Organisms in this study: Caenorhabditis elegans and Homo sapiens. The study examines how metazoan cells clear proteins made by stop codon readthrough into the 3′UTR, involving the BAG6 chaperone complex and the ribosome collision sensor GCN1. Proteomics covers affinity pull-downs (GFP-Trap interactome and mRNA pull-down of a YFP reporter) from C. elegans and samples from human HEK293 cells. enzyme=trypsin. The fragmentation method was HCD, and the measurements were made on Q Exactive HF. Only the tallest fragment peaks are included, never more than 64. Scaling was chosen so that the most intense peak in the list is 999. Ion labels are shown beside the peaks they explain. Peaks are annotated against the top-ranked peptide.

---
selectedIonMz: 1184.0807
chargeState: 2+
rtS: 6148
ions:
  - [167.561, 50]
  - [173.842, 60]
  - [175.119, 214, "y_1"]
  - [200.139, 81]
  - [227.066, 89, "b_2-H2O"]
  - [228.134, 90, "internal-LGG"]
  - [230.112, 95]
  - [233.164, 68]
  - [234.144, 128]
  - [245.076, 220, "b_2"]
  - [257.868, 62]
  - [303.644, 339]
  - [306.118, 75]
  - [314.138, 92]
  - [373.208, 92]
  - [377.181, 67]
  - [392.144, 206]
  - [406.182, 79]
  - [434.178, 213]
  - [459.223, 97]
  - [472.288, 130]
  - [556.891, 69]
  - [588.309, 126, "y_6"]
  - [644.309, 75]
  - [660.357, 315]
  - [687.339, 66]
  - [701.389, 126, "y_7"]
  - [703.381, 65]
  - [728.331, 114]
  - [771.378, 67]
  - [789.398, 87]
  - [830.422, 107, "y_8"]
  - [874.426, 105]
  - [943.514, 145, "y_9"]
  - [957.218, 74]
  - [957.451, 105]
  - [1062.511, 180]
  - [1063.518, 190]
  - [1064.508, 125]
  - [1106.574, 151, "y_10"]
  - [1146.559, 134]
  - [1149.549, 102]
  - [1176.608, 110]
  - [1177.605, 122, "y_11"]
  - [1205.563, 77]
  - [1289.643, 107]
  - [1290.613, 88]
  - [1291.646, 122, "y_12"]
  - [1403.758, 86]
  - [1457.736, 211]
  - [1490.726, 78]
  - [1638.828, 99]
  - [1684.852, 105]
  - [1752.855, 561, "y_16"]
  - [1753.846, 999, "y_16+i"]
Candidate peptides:
1. DEELKDAFQNAYLELGGLGER | 99%
Mods: none | Bonds covered: 10 of 20 | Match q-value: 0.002 | Source protein: Sodium/potassium-transporting ATPase subunit alpha-1 (ATP1A1, P05023) | Residues: 531-551 | Precursor neutral mass: 2366.147 Da | Specificity: one end was not made by the enzyme